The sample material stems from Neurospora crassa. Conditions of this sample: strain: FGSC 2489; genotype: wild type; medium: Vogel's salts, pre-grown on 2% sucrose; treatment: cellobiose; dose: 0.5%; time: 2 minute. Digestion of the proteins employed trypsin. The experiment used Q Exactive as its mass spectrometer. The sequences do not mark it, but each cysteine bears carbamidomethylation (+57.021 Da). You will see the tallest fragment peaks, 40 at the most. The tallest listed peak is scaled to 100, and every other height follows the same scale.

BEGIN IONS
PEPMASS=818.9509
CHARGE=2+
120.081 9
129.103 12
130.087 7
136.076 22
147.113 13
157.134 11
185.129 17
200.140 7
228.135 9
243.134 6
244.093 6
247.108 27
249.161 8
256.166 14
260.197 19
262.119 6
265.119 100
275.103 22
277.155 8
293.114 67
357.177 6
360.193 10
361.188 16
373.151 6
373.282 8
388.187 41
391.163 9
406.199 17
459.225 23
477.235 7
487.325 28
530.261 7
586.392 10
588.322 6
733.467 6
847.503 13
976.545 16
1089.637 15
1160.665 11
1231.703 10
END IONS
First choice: EYLAALENFVNILK
Match confidence: 0.99
PTMs: none; Theoretical neutral mass: 1635.8872 Da; Precursor mass error: +0.0 ppm; Intensity explained: 93%; Cleavages seen: 12 of 13; Protein match: Glycolipid transfer protein HET-C2 (NCU07947, Q7S937); Protein positions: 252-265; Protein's organism: Neurospora crassa; Observed mass: 1635.887 Da; Stretches of unproven order: E1-Y2
Explained peaks:
120.081 Imm-F
129.103 y1-H2O
130.087 y1-NH3
136.076 Imm-Y
147.113 y1
157.134 int. LA-CO
185.129 int. LA
200.140 int. NI-CO
228.135 int. NI
243.134 int. LE
244.093 int. EN
249.161 int. YL-CO
256.166 int. LAA
260.197 y2
262.119 int. NF
265.119 a2
275.103 b2-H2O
277.155 int. YL
293.114 b2
357.177 int. LEN
361.188 int. NFV
373.151 int. ENF-H2O
373.282 y3
388.187 b3-H2O
391.163 int. ENF
406.199 b3
459.225 b4-H2O
477.235 b4
487.325 y4
530.261 b5-H2O
586.392 y5
733.467 y6
847.503 y7
976.545 y8
1089.637 y9
1160.665 y10
1231.703 y11